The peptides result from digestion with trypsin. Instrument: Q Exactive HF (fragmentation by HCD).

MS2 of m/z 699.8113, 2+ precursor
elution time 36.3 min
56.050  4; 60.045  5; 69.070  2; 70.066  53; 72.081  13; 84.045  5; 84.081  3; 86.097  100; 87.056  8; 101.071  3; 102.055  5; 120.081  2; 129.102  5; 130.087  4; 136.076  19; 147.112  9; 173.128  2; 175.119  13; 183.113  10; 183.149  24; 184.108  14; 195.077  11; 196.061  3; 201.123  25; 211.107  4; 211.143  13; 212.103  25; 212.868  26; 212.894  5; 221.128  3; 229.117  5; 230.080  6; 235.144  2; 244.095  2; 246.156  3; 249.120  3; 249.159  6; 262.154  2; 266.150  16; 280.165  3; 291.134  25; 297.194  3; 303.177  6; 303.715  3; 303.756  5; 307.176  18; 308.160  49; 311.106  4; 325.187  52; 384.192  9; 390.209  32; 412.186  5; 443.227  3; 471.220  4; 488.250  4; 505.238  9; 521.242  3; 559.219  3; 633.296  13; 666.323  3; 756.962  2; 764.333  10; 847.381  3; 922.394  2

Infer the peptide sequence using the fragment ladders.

The neutral mass of the precursor (m/z 699.8113, 2+) is 1397.608 Da.

The y series goes from the C-terminus, and its starting value is water plus a proton (19.018):
y1 175.119: +156.101 = R
y2 246.156: +71.037 = A
y3 303.177: +57.021 = G
y4 390.209: +87.032 = S
y5 505.238: +115.029 = D
y6 633.296: +128.058 = Q
y7 764.333: +131.037 = M
Delta mass, final y ion to intact peptide (MH+): 634.28 = a gap that this step does not resolve

b ladder, starting at 1.007 for a proton, read from the N-terminus:
b2 212.103: +211.096 = a gap that may be N + P (this step gives no order)
b3 325.187: +113.084 = L/I
b4 488.250: +163.063 = Y

b 488.250 plus y 764.333 differs from the neutral mass plus two protons by 147.04 = M(+15.99)

Together the steps give [gap 211.096]LYM[+15.9949]MQDSGAR, with each open stretch written as its mass. Mass does not tell L from I, so L stands for either.

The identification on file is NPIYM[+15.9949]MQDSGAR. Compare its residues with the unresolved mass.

NP weighs 211.096, for the gap of 211.096.
Whole peptide: calculated 1397.607 Da, measured 1397.608.

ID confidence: highly likely, 95%
Marked peaks: immonium S (60.045), immonium P (70.066), immonium Q-17 (84.045), immonium L/I (86.097), a1 (87.056), immonium Q (101.071), immonium Y (136.076), y1 (175.119), int. PI-28 (183.149), a2 (184.108), b2-17 (195.077), int. PI (211.143), b2 (212.103), int. QD (244.095), y2 (246.156), a3 (297.194), y3 (303.177), b3-18 (307.176), b3-17 (308.160), int. YM[+15.9949] (311.106), b3 (325.187), y4 (390.209), b4-17 (471.220), b4 (488.250), y5 (505.238), int. PIYM[+15.9949] (521.242), y6 (633.296), y7 (764.333)